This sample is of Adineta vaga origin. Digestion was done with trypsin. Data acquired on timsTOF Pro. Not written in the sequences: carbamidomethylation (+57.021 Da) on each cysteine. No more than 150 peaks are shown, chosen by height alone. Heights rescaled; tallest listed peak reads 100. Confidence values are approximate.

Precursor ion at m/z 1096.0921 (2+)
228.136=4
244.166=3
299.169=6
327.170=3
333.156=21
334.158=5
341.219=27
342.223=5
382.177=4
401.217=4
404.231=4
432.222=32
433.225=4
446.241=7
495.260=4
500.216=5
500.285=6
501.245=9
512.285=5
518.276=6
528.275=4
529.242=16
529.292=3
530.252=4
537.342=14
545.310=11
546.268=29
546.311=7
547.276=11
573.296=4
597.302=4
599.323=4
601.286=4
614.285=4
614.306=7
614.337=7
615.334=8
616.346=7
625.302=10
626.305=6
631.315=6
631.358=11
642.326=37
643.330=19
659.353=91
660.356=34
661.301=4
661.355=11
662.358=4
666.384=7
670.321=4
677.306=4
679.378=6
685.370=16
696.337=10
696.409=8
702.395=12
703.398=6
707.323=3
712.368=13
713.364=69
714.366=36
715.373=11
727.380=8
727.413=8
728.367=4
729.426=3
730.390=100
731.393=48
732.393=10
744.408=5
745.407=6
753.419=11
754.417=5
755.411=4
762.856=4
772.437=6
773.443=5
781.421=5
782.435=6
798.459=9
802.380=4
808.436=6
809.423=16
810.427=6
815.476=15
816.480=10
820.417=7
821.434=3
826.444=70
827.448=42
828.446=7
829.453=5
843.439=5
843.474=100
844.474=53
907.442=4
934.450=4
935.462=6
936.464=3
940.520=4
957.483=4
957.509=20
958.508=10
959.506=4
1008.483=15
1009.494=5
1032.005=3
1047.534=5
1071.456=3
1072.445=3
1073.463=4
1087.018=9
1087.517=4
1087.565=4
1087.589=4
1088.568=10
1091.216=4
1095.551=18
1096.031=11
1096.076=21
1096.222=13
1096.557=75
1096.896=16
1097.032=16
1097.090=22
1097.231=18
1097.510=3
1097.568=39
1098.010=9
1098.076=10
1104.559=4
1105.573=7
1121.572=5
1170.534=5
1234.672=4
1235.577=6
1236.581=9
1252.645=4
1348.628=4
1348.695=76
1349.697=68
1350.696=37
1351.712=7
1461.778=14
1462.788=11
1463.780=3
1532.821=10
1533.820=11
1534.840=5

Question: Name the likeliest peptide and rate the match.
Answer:
1. NAFVNLALPFFGFSEPVPPK, 99%

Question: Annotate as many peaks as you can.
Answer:
b7: 730.390
b8: 843.474
b6: 659.353
y12: 1348.695
b8-NH3: 826.444
b7-NH3: 713.364
y12 isotope: 1349.697
b8 isotope: 844.474
b7 isotope: 731.393
b8-NH3 isotope: 827.448
b6-NH3: 642.326
y12 2nd isotope: 1350.696
b7-NH3 isotope: 714.366
b6 isotope: 660.356
b4: 432.222
b5: 546.268
y3: 341.219
b3: 333.156
y9: 957.509
b6-NH3 isotope: 643.330
b5-NH3: 529.242
a8: 815.476
y5: 537.342
y13: 1461.778
a7: 702.395
y13 isotope: 1462.788
b5 isotope: 547.276
b6 2nd isotope: 661.355
b7-NH3 2nd isotope: 715.373
y7: 753.419
a6: 631.358
y14 isotope: 1533.820
y9 isotope: 958.508
b7 2nd isotope: 732.393
a8 isotope: 816.480
y14: 1532.821
y6: 666.384
b8-NH3 2nd isotope: 828.446
a7 isotope: 703.398
a5: 518.276
internal NLA: 299.169
y3 isotope: 342.223
b8-NH3 3rd isotope: 829.453
b3 isotope: 334.158
y7 isotope: 754.417
b4 isotope: 433.225
precursor-NH3^2+: 1087.565
internal NL: 228.136
y9 2nd isotope: 959.506
b6 3rd isotope: 662.358
a4: 404.231
b11: 1234.672
b9: 940.520
y2: 244.166
y13 2nd isotope: 1463.780

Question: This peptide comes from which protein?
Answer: E1 ubiquitin-activating enzyme (XAT740_LOCUS10269, A0A814CRF5, Adineta ricciae), residues 1031 to 1050; number of other genes with the same peptide: 6.

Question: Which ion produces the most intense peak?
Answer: The ion b7 accounts for m/z 730.390: the first 7 residues (NAFVNLA), charge 1+.

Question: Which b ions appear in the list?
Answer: b3, b4, b5, b6, b7, b8, b9 and b11.